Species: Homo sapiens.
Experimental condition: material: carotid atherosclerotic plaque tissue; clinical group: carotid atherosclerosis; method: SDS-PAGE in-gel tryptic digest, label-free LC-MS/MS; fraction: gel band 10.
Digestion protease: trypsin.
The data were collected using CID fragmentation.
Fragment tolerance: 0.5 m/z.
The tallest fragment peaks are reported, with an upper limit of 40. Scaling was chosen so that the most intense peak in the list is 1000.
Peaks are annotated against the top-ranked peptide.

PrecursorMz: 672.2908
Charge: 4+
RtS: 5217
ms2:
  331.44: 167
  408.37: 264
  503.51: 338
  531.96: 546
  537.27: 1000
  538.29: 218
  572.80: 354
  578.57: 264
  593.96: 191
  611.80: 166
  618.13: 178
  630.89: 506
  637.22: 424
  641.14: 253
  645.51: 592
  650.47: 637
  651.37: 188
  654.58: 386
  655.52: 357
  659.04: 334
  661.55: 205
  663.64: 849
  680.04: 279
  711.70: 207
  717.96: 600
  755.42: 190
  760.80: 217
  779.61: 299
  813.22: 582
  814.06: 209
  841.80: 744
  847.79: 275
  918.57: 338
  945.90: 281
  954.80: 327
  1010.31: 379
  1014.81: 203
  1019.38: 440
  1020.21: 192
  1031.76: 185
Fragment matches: y3 +C[+57.0215]TK (408.37) | y4 +E (537.27) | y5 +I (650.47) | y6 +E (779.61) | y8++ +PE (503.51) | y9++ +G (531.96) | b13++ (755.42) | b14++ +D (813.22) | b15++ +G (841.80) | b16+++ +P (593.96) | b17++ +E (954.80) | b18++ +E (1019.38) | b18+++ (680.04) | b20+++ +IE (760.80) | y4 isotope (538.29) | y5 isotope (651.37)
Best hit: DKATFGC[+57.0215]H[+57.0215]DGYSLDGPEEIEC[+57.0215]TK (20%) / DKATFGC[+57.0215]HD[+57.0215]GYSLDGPEEIEC[+57.0215]TK (15%) / D[+57.0215]KATFGC[+57.0215]HDGYSLDGPEEIEC[+57.0215]TK (15%) / [+57.0215]-DKATFGC[+57.0215]HDGYSLDGPEEIEC[+57.0215]TK (10%)
These differ only in where the modification sits.
Neutral mass: 2685.134 Da